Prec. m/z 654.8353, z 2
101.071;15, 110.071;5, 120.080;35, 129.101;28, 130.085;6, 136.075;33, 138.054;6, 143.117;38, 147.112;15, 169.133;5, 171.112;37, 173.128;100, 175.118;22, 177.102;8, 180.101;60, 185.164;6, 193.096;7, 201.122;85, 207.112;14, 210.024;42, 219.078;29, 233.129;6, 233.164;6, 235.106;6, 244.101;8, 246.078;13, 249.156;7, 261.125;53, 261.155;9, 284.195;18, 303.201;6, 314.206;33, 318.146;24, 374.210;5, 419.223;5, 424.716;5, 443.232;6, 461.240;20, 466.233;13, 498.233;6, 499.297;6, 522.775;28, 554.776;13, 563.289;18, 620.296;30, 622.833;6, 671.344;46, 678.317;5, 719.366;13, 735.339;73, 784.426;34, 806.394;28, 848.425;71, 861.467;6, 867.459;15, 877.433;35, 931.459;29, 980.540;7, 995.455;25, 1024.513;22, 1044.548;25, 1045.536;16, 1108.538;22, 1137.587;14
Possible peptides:
* TVLM[+15.9949]LGDQM[+15.9949]LR | confident
Monoisotopic mass: 1307.6577 Da; Precursor error: -1.3 ppm; Organism: Dictyostelium discoideum; Order not fixed by the main ion series: T1-V2, Q8-L10
Annotation: 101.071 Q immonium, 173.128 a2+, 175.118 y1+, 201.122 b2+, 314.206 b3+, 318.146 internal M[+15.9949]LG, 374.210 internal LM[+15.9949]L, 424.716 y7++, 443.232 b4-H2O+, 461.240 b4+, 466.233 y8-CH4SO++, 498.233 y8++, 499.297 y4-CH4SO+, 522.775 y9-CH4SO++, 554.776 y9++, 563.289 y4+, 622.833 p-CH4SO++, 671.344 y6-CH4SO+, 678.317 y5+, 735.339 y6+, 784.426 y7-CH4SO+, 848.425 y7+, 931.459 y8-CH4SO+, 995.455 y8+, 1044.548 y9-CH4SO+, 1108.538 y9+

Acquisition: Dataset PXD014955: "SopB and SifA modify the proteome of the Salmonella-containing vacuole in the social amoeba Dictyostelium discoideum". Organisms in this study: Dictyostelium discoideum and Salmonella enterica subsp. enterica serovar Typhimurium str. 14028S. Recorded for this sample: fraction: gel slice 5. Proteins were cut into peptides with trypsin. MS instrument: Q Exactive | fragmentation: HCD.